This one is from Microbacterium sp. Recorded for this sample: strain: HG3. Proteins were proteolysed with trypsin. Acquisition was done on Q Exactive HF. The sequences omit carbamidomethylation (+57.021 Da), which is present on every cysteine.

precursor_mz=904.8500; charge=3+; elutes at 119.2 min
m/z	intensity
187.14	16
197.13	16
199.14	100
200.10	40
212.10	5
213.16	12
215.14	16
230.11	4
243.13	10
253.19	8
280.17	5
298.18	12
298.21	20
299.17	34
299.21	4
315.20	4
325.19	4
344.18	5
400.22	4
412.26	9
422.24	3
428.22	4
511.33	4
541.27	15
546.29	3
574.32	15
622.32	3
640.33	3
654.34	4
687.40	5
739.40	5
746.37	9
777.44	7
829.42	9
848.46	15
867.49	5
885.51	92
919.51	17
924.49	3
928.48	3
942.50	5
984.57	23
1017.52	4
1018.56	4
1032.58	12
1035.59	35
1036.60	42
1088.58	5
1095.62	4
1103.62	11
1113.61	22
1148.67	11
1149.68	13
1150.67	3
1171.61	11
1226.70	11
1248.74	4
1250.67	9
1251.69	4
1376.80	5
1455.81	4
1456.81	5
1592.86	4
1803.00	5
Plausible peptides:
* AQVLVLTNAPLSEQ(+0.98)VLPALELLSHR	0.75
Interpreted peaks: 200.10 = b2; 299.17 = b3; 412.26 = b4; 511.33 = b5; 1035.59 = y9; 1036.60 = y9 isotope; 1148.67 = y10; 1149.68 = y10 isotope; 1376.80 = y12; 1592.86 = y14; 1803.00 = y16
Another precursor seems to contribute: VVVPVTFTEATLGATIEVPTLGGDVVK/3 at m/z 904.84, with 199.14 = b2; 298.21 = b3; 574.32 = y6; 687.40 = y7; 885.51 = y9; 984.57 = y10; 1113.61 = y11; 1226.70 = y12; 1455.81 = y15